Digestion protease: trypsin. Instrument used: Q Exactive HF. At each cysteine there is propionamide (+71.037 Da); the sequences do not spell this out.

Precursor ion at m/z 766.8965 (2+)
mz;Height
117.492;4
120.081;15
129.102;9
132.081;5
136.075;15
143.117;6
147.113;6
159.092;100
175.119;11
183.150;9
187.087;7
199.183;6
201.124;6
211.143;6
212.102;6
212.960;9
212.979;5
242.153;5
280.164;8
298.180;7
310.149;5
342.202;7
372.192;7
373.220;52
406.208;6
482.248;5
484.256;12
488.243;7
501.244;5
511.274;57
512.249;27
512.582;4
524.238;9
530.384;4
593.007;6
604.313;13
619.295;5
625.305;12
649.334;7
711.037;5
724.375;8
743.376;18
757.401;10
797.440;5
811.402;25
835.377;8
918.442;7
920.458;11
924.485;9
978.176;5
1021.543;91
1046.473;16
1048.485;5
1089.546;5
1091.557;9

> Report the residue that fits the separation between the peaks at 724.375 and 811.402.
Spacing 87.027 -> serine (S), residue mass 87.032.

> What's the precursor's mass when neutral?
With 1.00728 as the proton mass, (m/z − 1.00728) × 2 = 1531.778 Da.

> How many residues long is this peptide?
13 residues.

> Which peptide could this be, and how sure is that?
  (pyro)-QTLWPLSVHDPTR [confident, 99%]

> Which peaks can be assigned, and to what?
immonium W at 159.092 | y1 at 175.119 | internal PL-CO at 183.150 | internal LS at 201.124 | internal PL at 211.143 | a3 at 298.180 | y3 at 373.220 | y7^2 at 406.208 | a4 at 484.256 | y4 at 488.243 | y9^2 at 511.274 | b4 at 512.249 | y10^2 at 604.313 | y5 at 625.305 | internal PLSVHD at 649.334 | y6 at 724.375 | y7 at 811.402 | y8 at 924.485 | y9 at 1021.543

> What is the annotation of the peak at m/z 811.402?
m/z 811.402 = y7; the last 7 residues (SVHDPTR), charge 1+.

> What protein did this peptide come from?
Tumor protein p63-regulated gene 1-like protein (TPRG1L, Q32LJ4), residues 47 to 59.